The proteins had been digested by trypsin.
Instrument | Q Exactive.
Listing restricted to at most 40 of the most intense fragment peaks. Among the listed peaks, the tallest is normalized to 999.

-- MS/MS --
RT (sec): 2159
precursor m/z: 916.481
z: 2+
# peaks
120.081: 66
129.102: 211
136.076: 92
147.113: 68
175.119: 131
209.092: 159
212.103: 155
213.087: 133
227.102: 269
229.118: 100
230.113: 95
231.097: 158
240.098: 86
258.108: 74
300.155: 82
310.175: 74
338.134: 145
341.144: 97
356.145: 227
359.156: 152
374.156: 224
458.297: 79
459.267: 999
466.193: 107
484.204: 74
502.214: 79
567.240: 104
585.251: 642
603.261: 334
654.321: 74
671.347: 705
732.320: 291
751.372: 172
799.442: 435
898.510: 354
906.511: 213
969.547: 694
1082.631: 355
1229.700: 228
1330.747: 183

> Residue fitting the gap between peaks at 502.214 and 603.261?
Here the gap is 101.047, a match for threonine (T) with its residue mass of 101.048.

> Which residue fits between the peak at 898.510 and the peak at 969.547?
Subtraction gives 71.037, which matches the residue mass of alanine (A) (71.037).

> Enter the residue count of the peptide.
16 residues long.

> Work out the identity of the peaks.
175.119 [y1] | 459.267 [y4] | 671.347 [y6] | 799.442 [y7] | 898.510 [y8] | 969.547 [y9] | 1082.631 [y10] | 1229.700 [y11] | 1330.747 [y12] | 374.156 [b3] | 502.214 [b4] | 603.261 [b5] | 654.321 [y6-NH3] | 227.102 [b2-H2O] | 356.145 [b3-H2O] | 484.204 [b4-H2O] | 585.251 [b5-H2O] | 732.320 [b6-H2O] | 212.103 [internal-QT-H2O] | 213.087 [internal-PD] | 230.113 [internal-QT] | 231.097 [internal-TE] | 240.098 [internal-EQ-H2O] | 258.108 [internal-EQ] | 341.144 [internal-TEQ-H2O] | 359.156 [internal-TEQ] | 120.081 [imm F]

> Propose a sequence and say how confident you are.
(ac)-TTEQTFIAVKPDGVQR
Conf.: confident, 99%